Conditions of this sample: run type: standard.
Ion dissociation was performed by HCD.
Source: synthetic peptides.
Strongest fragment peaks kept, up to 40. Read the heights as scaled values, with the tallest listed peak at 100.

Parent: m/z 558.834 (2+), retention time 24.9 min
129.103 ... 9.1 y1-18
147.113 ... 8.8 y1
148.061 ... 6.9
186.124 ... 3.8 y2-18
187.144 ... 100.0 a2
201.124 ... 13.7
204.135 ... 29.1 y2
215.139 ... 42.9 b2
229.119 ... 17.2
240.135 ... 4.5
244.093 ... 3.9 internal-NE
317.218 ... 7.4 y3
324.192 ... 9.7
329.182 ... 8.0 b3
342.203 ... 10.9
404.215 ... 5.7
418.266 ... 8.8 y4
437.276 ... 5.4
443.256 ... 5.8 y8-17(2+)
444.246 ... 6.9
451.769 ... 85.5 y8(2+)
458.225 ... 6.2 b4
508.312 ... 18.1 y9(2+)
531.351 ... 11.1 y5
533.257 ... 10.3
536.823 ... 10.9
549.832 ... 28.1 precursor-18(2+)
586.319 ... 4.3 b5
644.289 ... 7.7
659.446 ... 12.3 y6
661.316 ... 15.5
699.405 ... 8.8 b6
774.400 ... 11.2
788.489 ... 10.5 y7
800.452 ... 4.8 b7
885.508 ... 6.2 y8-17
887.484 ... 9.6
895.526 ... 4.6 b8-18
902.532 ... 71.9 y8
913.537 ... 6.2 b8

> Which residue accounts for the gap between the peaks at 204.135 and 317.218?
Measured gap 113.083 versus residue mass 113.084: a match to leucine or isoleucine (L/I).

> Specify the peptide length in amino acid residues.
The peptide has 10 residues.

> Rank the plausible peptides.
{"TINEKLTIGK": 0.99}

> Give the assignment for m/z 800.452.
m/z 800.452 corresponds to b7, i.e. the first 7 residues (TINEKLT), charge 1+.

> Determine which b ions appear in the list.
b2, b3, b4, b5, b6, b7 and b8.

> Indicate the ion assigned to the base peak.
The ion a2 gives the peak at m/z 187.144; it corresponds to the first 2 residues (TI), charge 1+, minus CO.

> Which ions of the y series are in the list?
y1, y2, y3, y4, y5, y6, y7, y8 and y9.